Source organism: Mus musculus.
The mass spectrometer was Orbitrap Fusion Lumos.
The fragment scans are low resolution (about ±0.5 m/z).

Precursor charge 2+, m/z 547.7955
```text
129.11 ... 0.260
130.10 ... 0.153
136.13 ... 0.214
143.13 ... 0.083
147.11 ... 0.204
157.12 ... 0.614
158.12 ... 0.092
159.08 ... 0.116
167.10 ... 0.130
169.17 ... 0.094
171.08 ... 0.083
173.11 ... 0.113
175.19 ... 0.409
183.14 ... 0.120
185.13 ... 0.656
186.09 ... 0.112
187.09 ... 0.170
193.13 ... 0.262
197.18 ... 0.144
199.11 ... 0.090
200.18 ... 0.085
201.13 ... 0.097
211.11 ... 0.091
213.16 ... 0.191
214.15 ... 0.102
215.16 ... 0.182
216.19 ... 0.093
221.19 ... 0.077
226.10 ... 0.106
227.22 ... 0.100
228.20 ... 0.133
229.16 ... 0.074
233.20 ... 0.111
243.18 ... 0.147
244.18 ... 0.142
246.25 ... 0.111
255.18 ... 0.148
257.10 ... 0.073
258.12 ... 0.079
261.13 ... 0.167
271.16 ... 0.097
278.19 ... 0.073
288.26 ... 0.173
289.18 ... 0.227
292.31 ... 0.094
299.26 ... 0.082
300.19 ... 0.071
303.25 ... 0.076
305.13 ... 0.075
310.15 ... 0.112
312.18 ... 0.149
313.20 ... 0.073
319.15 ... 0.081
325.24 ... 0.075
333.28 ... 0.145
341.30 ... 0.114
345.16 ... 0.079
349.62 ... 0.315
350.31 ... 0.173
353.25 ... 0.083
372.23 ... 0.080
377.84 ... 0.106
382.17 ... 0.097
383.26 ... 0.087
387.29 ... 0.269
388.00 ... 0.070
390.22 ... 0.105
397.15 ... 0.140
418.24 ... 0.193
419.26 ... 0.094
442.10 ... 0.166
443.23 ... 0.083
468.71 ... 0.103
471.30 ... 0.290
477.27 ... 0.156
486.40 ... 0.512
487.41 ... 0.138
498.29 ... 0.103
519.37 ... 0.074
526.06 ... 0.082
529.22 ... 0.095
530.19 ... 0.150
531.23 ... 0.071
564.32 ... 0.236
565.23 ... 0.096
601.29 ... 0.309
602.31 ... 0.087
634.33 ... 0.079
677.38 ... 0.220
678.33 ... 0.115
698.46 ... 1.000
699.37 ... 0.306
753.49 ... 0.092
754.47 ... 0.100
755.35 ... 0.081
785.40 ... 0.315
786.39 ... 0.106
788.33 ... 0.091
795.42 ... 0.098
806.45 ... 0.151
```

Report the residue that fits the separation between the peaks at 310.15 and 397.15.
Gap 87.00: serine (S), residue mass 87.03.

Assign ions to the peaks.
175.19,y(1) +R
288.26,y(2) +L
387.29,y(3) +V
486.40,y(4) +V
601.29,y(5) +D
698.46,y(6) +P
349.62,y(6) 2+
785.40,y(7) +S
213.16,b(2) +(-17.03)-QT
310.15,b(3) +P
397.15,b(4) +S
157.12,y(1)-H2O
477.27,b(5)-NH3
185.13,a(2)
487.41,y(4) iso1
602.31,y(5) iso1
699.37,y(6) iso1
786.39,y(7) iso1

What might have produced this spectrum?
(-17.03)-QTPSPDVVLR (0.99)

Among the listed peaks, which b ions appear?
b2, b3 and b4.